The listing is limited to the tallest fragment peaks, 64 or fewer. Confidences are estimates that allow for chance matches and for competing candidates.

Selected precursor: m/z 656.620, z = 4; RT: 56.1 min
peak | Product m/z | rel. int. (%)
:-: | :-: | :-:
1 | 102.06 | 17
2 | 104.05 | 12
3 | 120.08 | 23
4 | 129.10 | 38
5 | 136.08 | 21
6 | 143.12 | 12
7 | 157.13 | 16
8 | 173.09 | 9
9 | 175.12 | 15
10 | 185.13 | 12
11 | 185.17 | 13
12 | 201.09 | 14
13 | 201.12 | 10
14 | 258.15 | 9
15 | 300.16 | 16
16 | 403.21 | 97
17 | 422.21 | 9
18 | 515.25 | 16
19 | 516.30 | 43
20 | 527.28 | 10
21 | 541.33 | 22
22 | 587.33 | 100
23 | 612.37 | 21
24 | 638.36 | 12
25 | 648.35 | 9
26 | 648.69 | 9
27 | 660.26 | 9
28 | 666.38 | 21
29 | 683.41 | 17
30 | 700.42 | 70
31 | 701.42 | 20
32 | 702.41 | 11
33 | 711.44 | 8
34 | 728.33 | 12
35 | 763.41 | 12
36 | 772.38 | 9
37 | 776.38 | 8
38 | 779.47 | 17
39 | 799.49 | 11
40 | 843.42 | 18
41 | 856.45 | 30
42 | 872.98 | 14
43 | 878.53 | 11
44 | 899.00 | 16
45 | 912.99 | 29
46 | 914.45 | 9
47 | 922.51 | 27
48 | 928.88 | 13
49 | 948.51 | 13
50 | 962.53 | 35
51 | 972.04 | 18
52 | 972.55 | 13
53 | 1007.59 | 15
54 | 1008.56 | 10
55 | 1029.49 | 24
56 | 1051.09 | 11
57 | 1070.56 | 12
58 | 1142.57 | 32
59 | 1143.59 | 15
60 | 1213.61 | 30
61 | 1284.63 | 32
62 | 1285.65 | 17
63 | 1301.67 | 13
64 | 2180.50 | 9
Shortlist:
#1 MDALRNAAADIAAKLEGLVLAIPMR: almost certain
Monoisotopic mass: 2622.4349 Da
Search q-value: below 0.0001
Protein: Large ribosomal subunit protein bL9 (rplI, Q72DH1)
Location: 58-82
Organism: Nitratidesulfovibrio vulgaris
Order not fixed by the main ion series: M1-A7, K14-L15, E16-G17, P23-M24
Fragment annotation:
- y5+, 587.33
- y3+, 403.21
- y6+, 700.42
- y4+, 516.30
- b19++, 962.53
- b13+, 1284.63
- b11+, 1142.57
- b17++, 856.45
- b12+, 1213.61
- b18++, 912.99
- b10+, 1029.49
- b8+, 843.42
- imm E, 102.06
- b10++, 515.25
- AL-CO internal, 157.13
- DAL internal, 300.16
- y1+, 175.12
- imm M, 104.05
- b15++, 763.41
- AL internal, 185.13
- y7+, 799.49
- b8++, 422.21
- b7+, 772.38
- b9+, 914.45

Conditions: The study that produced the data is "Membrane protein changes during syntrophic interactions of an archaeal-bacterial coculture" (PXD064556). The study's record names Nitratidesulfovibrio vulgaris str. Hildenborough and Methanococcus maripaludis S2. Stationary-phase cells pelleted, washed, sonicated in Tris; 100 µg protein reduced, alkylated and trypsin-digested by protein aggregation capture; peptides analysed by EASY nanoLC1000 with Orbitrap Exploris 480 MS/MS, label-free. The sample: material: whole cells; medium: CCMA medium, anaerobic, 37 °C; time: stationary phase. Enzyme: trypsin. Fragment spectra were generated by HCD and measured on Orbitrap Exploris 480.